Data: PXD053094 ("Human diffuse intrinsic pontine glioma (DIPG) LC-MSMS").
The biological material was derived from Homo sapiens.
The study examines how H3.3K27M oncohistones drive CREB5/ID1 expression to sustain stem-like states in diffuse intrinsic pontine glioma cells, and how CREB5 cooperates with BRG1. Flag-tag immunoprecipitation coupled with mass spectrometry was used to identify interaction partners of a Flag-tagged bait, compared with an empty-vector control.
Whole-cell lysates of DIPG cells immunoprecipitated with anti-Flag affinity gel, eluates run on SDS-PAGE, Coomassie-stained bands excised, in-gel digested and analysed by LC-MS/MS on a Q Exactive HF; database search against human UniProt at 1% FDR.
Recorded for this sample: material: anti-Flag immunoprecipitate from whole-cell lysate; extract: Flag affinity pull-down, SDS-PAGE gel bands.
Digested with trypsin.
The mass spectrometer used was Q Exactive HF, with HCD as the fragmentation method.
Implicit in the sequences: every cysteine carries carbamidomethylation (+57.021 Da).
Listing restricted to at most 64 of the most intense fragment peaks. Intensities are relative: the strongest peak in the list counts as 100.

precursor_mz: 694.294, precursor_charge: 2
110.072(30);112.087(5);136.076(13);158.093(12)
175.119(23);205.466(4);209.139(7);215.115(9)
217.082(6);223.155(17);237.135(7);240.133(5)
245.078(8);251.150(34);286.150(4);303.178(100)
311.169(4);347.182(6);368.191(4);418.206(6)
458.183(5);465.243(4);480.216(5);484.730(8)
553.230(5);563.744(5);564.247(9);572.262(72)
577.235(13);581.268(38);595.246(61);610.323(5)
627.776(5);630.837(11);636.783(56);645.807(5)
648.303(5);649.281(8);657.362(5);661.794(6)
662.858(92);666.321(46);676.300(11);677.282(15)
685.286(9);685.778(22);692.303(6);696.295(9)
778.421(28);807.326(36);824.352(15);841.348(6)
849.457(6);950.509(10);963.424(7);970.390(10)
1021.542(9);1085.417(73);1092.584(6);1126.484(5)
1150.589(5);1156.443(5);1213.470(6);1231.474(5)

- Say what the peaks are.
  y1 at 175.119; y3 at 303.178; y4 at 418.206; y5 at 581.268; y6 at 696.295; y7 at 824.352; y9 2+ at 572.262; y10 2+ at 636.783; b2 at 245.078; b5 at 692.303; b6 at 807.326; b7 at 970.390; b8 at 1085.417; b10 at 1213.470; y1-NH3 at 158.093; y2-NH3 at 215.115; y3-NH3 at 286.150; y8-NH3 at 963.424; y9-NH3 at 1126.484; y9-NH3 2+ at 563.744; y10-H2O 2+ at 627.776; a2 at 217.082; precursor-H2O 2+ at 685.286; precursor-NH3 2+ at 685.778; immonium R-NH3 at 112.087; immonium Y at 136.076

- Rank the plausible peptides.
  DEYRQDYDAGR
Assignment confidence: 0.90